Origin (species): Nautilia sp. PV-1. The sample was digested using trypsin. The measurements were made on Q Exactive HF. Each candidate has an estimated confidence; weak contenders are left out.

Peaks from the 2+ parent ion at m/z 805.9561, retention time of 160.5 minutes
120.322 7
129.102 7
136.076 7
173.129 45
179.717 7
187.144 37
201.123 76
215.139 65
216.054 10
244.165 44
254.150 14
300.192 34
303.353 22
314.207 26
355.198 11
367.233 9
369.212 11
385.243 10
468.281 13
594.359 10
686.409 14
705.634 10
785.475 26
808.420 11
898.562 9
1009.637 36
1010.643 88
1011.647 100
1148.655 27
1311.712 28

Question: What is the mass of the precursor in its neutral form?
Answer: Neutral mass = 2 × (m/z − 1.00728) = 1609.898 Da.

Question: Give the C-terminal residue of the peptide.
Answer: K, lysine.

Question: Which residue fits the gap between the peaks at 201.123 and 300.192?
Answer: The match is valine (V): gap 99.069, residue mass 99.068.

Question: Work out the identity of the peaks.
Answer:
- 244.165: y2
- 686.409: y6
- 785.475: y7
- 898.562: y8
- 1148.655: y10
- 1311.712: y11
- 201.123: b2
- 300.192: b3
- 129.102: y1-H2O
- 355.198: y3-H2O
- 468.281: y4-H2O
- 808.420: b7-H2O
- 173.129: a2
- 314.207: int. SLL
- 136.076: imm(Y)

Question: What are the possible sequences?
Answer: SLVYSYIVSLLEPK
Confidence in the match: secure, 99%

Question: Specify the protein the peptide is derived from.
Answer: Signal transduction protein (NAMH_0097, B9L7C6, Nautilia profundicola), residues 83 to 96.

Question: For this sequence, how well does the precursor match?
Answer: Using the theoretical m/z of 805.9556, one obtains an error of +0.6 ppm.